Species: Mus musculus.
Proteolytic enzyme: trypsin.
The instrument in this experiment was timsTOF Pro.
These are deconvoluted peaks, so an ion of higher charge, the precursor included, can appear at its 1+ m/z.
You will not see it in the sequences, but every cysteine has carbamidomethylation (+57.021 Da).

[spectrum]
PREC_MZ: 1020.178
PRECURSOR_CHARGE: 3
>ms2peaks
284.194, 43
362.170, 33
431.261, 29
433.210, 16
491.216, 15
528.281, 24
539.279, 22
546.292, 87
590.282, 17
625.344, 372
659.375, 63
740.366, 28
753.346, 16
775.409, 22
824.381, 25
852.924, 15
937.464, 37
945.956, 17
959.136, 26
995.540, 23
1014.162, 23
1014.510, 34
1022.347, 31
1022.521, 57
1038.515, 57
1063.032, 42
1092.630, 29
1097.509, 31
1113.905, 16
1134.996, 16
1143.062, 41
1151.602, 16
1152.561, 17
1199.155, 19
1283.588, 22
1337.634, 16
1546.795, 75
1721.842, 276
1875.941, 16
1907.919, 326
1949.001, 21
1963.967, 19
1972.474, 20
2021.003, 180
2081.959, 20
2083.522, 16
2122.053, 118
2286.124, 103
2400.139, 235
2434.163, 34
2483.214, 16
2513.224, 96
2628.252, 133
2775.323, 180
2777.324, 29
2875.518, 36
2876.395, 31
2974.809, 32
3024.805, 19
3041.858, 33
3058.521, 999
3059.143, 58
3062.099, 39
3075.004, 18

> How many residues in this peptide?
Number of residues: 25.

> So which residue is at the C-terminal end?
K, lysine.

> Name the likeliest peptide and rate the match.
LAVFDLDYTLWPFWVDTHVDPPFHK
Certainty: secure

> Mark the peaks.
prec = 3058.521, y5 = 625.344, y15 = 1907.919, y14 = 1721.842, y19 = 2400.139, y16 = 2021.003, b23 = 2775.323, y17 = 2122.053, y20 = 2513.224, b5 = 546.292, b6 = 659.375, b9 = 1038.515, b3 = 284.194, y18++ = 1143.062, b8 = 937.464, b20 = 2434.163, int(VFD) = 362.170, b4 = 431.261, y6 = 740.366, b5-H2O = 528.281, prec-H2O+++ = 1014.162, y9++ = 539.279, b16-H2O = 1963.967, y15-NH3++ = 945.956, int(AVFD) = 433.210, b10 = 1151.602, int(FDLD) = 491.216

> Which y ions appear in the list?
y5, y6, y9, y14, y15, y16, y17, y18, y19 and y20.

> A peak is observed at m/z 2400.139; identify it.
m/z 2400.139 is identified as y19, representing the last 19 residues (DYTLWPFWVDTHVDPPFHK), charge 1+.

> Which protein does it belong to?
Magnesium-dependent phosphatase 1 (Mdp1, Q9D967), residues 7 to 31.